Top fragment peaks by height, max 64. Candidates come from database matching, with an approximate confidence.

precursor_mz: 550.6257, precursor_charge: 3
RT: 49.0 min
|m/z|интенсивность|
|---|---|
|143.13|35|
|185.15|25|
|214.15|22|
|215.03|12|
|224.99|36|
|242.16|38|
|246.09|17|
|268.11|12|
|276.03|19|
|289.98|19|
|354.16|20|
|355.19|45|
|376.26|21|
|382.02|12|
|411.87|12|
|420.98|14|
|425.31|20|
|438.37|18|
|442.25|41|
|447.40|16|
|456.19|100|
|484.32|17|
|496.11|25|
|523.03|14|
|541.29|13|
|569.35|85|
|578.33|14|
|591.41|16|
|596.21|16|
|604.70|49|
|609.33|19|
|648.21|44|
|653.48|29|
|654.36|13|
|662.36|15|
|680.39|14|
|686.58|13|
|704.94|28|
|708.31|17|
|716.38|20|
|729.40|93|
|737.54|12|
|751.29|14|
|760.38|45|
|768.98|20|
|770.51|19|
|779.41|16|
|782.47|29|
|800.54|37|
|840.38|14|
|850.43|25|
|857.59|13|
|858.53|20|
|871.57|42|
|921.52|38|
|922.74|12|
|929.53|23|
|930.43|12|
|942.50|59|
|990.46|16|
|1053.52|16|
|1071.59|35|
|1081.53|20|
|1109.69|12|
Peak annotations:
m/z 185.15: y1
m/z 214.15: a2
m/z 242.16: b2
m/z 355.19: y3 or b3
m/z 442.25: b4
m/z 456.19: y4
m/z 541.29: b10^2
m/z 569.35: y5
m/z 604.70: y11^2
m/z 648.21: y12^2 or b12^2
m/z 680.39: a6
m/z 704.94: y13^2
m/z 708.31: b6
m/z 729.40: y6
m/z 768.98: y14^2
m/z 779.41: b7
m/z 782.47: y7-H2O
m/z 800.54: y7
m/z 850.43: b8
m/z 871.57: y8
m/z 921.52: b9
m/z 942.50: y9
m/z 1053.52: y10-H2O or a10
m/z 1071.59: y10
m/z 1081.53: b10
Match: LQISHEAAAC[+57.0215]ITGLR[+10.0083] (near certain)
Modifications: carbamidomethylation on C10 and a heavy SILAC label on R15
Calculated monoisotopic mass: 1648.8594 Da
Matched intensity: 57%
Cleavages seen: 11 of 14
Measured neutral mass: 1648.855 Da

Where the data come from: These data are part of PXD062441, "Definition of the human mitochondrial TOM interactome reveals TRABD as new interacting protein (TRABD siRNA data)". Organism of origin: Homo sapiens. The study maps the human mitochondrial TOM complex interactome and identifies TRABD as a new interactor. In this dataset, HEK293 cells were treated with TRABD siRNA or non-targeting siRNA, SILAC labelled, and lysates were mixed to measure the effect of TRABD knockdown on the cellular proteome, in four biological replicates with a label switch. Sample conditions: strain: HEK293 Flp-In T-REx; material: whole cell lysate; medium: SILAC DMEM high glucose with 10% dialyzed FBS; time: 72 h after siRNA transfection; silac mix: TRABD siRNA versus non-targeting siRNA. Protein digestion was performed with trypsin. For these measurements the instrument was Orbitrap Ascend and fragmentation was done by HCD. The fragment scans are low resolution (about ±0.5 m/z).